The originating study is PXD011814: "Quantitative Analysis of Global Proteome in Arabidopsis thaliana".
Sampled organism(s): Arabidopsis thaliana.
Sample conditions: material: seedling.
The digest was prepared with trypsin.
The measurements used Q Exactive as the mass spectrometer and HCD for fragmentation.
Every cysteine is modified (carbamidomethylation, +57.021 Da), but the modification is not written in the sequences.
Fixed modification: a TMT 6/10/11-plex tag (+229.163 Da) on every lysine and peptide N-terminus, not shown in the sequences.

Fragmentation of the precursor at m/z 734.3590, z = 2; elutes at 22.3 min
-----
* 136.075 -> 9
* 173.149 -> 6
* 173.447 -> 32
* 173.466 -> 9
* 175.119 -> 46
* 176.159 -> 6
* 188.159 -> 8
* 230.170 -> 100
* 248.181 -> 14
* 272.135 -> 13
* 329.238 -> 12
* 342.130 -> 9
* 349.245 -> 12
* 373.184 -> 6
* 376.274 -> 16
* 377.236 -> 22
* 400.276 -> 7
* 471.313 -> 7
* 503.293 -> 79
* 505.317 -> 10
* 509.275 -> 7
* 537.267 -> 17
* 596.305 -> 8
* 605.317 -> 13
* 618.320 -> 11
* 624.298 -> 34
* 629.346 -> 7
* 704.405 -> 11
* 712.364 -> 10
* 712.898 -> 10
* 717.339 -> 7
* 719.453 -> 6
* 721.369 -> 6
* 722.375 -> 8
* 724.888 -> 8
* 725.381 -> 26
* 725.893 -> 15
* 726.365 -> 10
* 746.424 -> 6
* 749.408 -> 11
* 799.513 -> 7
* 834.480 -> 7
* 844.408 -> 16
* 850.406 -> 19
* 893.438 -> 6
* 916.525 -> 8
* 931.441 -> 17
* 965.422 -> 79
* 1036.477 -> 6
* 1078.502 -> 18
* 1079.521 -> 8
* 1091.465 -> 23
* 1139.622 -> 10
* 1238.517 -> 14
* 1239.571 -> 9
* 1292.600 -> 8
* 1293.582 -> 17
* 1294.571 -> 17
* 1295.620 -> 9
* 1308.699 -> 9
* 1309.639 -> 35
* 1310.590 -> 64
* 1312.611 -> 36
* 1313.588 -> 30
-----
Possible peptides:
- FCSPEDLTNR [99%]
Mods: only the fixed ones
Molecular formula: C59[13C]4H99N16[15N]O21S
Calculated mass: 1466.7027 Da
Precursor mass error: +0.5 ppm
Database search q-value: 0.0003
Stretches of unproven order: P4-E5, T8-N9
Labelled peaks:
175.119,y1
230.170,tag ion
272.135,y2-NH3
342.130,internal PED
349.245,a1
373.184,y3-NH3
377.236,b1
503.293,y4
509.275,a2
537.267,b2
596.305,a3
618.320,y5
624.298,b3
844.408,y7
850.406,b5
931.441,y8
965.422,b6
1078.502,b7
1091.465,y9
1293.582,b9